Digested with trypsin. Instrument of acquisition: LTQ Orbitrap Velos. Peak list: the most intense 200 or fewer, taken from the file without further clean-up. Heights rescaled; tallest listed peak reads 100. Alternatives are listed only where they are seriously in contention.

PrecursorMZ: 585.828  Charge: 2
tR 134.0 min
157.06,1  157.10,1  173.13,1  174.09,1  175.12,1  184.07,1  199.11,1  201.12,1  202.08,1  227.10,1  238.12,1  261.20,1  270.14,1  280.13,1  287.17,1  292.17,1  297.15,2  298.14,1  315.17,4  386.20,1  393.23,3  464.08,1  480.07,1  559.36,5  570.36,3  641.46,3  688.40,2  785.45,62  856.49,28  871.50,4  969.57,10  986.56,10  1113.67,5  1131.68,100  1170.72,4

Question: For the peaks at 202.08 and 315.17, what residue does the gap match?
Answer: They sit 113.09 apart, and that matches leucine or isoleucine (L/I) (residue mass 113.08).

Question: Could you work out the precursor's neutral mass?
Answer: 1169.641 Da, obtained as 2 × (m/z − 1.00728).

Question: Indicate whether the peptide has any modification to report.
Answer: Negative.

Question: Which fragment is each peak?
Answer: 175.12 y(1), 559.36 y(5), 688.40 y(6), 785.45 y(7), 393.23 y(7)(2+), 856.49 y(8), 969.57 y(9), 202.08 b(2), 315.17 b(3), 386.20 b(4), 184.07 b(2)-H2O, 297.15 b(3)-H2O, 298.14 b(3)-NH3, 174.09 a(2), 287.17 a(3), 173.13 int(SL-CO), 199.11 int(PE-CO), 201.12 int(SL), 227.10 int(PE)

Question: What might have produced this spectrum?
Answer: NSLAPEASILR, 0.99